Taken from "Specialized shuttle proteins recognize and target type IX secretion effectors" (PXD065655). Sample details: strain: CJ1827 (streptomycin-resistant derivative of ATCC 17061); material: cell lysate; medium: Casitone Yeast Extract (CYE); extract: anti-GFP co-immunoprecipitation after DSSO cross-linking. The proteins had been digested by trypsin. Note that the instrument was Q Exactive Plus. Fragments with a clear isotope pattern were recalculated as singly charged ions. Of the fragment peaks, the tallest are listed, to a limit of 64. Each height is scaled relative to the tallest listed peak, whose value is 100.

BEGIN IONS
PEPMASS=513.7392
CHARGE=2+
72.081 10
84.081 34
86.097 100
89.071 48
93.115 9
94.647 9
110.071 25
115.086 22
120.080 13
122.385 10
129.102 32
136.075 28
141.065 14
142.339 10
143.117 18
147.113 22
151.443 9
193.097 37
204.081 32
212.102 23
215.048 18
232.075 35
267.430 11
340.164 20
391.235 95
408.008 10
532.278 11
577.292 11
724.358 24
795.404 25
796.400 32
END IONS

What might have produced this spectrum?
AC[Carbamidomethyl]AFADPFK (99%)

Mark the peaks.
* 391.235 = y(3)
* 232.075 = b(2)
* 84.081 = imm(K-NH3)
* 204.081 = a(2)
* 129.102 = y(1)-H2O
* 795.404 = y(7)
* 724.358 = y(6)
* 147.113 = y(1)
* 120.080 = imm(F)
* 577.292 = y(5)

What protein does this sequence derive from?
SprB (sprB, A1E5U5), residues 890 to 898.

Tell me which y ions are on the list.
y1, y3, y5, y6 and y7.

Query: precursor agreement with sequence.
The m/z should be 513.7393 in theory, so the error is -0.2 ppm.